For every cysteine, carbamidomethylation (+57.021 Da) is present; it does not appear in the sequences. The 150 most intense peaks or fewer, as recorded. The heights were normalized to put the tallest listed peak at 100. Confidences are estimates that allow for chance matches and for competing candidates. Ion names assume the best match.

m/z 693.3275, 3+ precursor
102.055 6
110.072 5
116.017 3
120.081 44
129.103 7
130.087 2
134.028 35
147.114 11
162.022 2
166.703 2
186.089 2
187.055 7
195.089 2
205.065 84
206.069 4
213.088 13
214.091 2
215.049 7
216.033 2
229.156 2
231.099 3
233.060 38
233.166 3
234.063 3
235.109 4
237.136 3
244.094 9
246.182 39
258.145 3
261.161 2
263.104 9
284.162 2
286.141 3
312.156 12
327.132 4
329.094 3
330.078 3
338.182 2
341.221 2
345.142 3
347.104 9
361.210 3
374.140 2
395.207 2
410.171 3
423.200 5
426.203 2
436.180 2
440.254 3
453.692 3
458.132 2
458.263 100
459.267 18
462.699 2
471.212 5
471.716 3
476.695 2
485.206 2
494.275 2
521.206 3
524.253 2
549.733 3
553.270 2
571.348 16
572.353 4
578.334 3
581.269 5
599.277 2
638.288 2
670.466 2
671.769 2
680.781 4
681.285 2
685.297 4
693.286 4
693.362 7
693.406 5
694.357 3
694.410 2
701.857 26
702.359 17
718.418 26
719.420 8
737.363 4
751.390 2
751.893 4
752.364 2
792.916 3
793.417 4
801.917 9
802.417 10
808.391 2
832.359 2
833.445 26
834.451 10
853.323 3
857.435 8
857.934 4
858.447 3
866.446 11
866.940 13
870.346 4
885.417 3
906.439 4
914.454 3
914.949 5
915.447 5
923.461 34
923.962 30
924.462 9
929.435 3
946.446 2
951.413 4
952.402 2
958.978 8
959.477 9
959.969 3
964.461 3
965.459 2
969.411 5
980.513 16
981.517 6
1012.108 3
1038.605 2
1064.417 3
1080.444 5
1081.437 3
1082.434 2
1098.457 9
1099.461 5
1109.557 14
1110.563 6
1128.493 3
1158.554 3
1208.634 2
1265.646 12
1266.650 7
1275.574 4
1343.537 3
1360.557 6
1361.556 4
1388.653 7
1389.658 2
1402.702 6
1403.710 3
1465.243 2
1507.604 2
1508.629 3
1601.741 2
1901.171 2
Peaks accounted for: 102.055 E immonium, 110.072 H immonium, 120.081 F immonium, 129.103 y1-H2O, 130.087 y1-NH3, 147.114 y1, 195.089 int(HG), 213.088 int(PD), 214.091 int(PD) isotope, 229.156 y2-NH3, 231.099 int(ET), 233.166 int(FI-CO), 235.109 int(FD-CO), 237.136 int(VH), 246.182 y2, 261.161 int(FI), 263.104 int(FD), 286.141 int(GVE), 312.156 int(PDV), 329.094 b3-H2O, 330.078 b3-NH3, 338.182 int(TVH), 347.104 b3, 361.210 y3, 395.207 int(TVHG), 410.171 int(FDF), 423.200 int(HGVE), 440.254 y4-H2O, 458.132 b4-H2O, 458.263 y4, 459.267 y4 isotope, 476.695 b9-NH3²⁺, 485.206 b9²⁺, 549.733 b10²⁺, 571.348 y5, 572.353 y5 isotope, 671.769 b12-H2O²⁺, 680.781 b12²⁺, 681.285 b12²⁺ isotope, 701.857 y12²⁺, 702.359 y12²⁺ isotope, 718.418 y6, 719.420 y6 isotope, 751.390 y13²⁺, 751.893 y13²⁺ isotope, 792.916 y14-H2O²⁺, 793.417 y14-H2O²⁺ isotope, 801.917 y14²⁺, 802.417 y14²⁺ isotope, 833.445 y7, 834.451 y7 isotope, 853.323 b8-NH3, 857.435 y15-H2O²⁺, 857.934 y15-H2O²⁺ isotope, 866.446 y15²⁺, 866.940 y15²⁺ isotope, 870.346 b8, 914.949 y16-H2O²⁺, 915.447 y16-H2O²⁺ isotope, 969.411 b9, 980.513 y8, 981.517 y8 isotope, 1080.444 b10-H2O, 1098.457 b10, 1099.461 b10 isotope, 1109.557 y9, 1110.563 y9 isotope, 1208.634 y10, 1265.646 y11, 1266.650 y11 isotope, 1343.537 b12-NH3, 1360.557 b12, 1361.556 b12 isotope, 1402.702 y12, 1403.710 y12 isotope
Leading candidate: CAN[Deamidated]ETVHGVEFDFIPDVK
How sure: very strong, 99%
PTMs: deamidation on N3 | Molecular formula: C92H136N22O31S | Theoretical neutral mass: 2076.9463 Da | Cleavages seen: 15 of 17 | Organism: Homo sapiens | Neutral mass: 2076.961 Da | Order not fixed by the main ion series: C1-N3

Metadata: Species of origin: Homo sapiens. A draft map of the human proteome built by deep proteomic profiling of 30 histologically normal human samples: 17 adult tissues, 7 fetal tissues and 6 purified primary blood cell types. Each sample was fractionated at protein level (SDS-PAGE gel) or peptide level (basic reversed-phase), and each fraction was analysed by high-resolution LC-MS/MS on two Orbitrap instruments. Experimental condition: clinical group: histologically normal; time: adult; material: liver; extract: basic reversed-phase peptide fractionation; method: basic reversed-phase fractionation, LTQ Orbitrap Velos; fraction: 03. The fragments were produced by HCD.